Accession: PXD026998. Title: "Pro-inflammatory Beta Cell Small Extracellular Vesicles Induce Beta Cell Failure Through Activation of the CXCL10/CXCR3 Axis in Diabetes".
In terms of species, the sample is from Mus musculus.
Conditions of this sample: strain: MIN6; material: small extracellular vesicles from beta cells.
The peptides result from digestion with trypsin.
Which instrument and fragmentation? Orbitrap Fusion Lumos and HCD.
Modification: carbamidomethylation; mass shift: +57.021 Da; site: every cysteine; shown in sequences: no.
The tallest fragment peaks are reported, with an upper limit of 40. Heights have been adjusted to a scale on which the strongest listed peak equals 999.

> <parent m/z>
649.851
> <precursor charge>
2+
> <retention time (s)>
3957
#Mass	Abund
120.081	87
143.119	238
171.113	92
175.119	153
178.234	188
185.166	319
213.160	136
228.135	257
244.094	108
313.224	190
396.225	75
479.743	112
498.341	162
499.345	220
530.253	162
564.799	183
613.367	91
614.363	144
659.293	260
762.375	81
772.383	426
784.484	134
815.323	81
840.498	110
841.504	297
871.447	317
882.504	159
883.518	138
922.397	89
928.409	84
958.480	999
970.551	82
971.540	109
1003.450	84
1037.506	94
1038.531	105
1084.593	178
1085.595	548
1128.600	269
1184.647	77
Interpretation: GLGISVLEMSHR
Est. probability: 50%
Alternative assignments: GIGISVLEMSHR (50%)
Assigned peaks under the best match: 175.119 is y1, 530.253 is y4, 659.293 is y5, 772.383 is y6, 871.447 is y7, 958.480 is y8, 479.743 is y8++, 1128.600 is y10, 564.799 is y10++, 171.113 is b2, 228.135 is b3, 143.119 is a2, 185.166 is internal-VL-CO, 213.160 is internal-VL